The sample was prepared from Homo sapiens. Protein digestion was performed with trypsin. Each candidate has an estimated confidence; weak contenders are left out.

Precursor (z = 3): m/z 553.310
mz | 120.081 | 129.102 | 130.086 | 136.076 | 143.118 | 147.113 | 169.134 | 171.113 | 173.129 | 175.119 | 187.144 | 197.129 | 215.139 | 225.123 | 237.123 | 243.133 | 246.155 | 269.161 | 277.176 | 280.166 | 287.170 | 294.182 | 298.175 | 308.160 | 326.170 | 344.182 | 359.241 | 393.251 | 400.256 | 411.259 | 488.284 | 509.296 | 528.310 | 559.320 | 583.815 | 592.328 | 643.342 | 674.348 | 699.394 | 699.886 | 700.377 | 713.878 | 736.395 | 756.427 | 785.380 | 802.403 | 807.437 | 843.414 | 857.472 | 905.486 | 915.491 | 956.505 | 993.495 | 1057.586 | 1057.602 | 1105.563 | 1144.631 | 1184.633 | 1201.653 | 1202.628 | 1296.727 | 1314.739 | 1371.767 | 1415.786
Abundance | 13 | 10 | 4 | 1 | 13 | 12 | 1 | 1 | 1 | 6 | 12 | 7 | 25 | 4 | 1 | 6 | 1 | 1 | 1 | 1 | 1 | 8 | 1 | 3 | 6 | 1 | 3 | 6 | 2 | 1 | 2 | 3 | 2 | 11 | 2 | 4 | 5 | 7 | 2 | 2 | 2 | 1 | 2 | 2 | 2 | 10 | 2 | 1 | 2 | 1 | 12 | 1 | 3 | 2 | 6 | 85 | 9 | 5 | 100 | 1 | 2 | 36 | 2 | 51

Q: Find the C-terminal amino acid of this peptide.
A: Arginine, symbol R.

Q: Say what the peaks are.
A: 143.118 = internal IG-CO | 171.113 = internal IG | 175.119 = y1 | 215.139 = a2 | 225.123 = b2-H2O | 243.133 = b2 | 246.155 = y2 | 269.161 = internal GSK[Methyl]-H2O | 280.166 = y5++ | 287.170 = internal GSK[Methyl] | 326.170 = b3-H2O | 344.182 = b3 | 359.241 = y3 | 400.256 = internal IGSK[Methyl] | 488.284 = y4 | 559.320 = y5 | 592.328 = y11-H2O++ | 674.348 = y6 | 699.394 = y13-H2O++ | 699.886 = y13-NH3++ | 756.427 = y14-NH3++ | 785.380 = y7-NH3 | 802.403 = y7 | 915.491 = y8 | 1057.602 = y9 | 1144.631 = y10 | 1184.633 = y11-NH3 | 1201.653 = y11 | 1296.727 = y12-H2O | 1314.739 = y12 | 1415.786 = y13

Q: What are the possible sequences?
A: ELTIGSK[Methyl]LQDAEIAR [probable]

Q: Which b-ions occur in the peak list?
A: b2 and b3.

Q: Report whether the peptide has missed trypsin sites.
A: No missed cleavages.

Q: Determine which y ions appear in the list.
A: y1, y2, y3, y4, y5, y6, y7, y8, y9, y10, y11, y12 and y13.

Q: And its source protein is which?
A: Protein S100-A6 (S100A6, P06703), residues 41 to 55.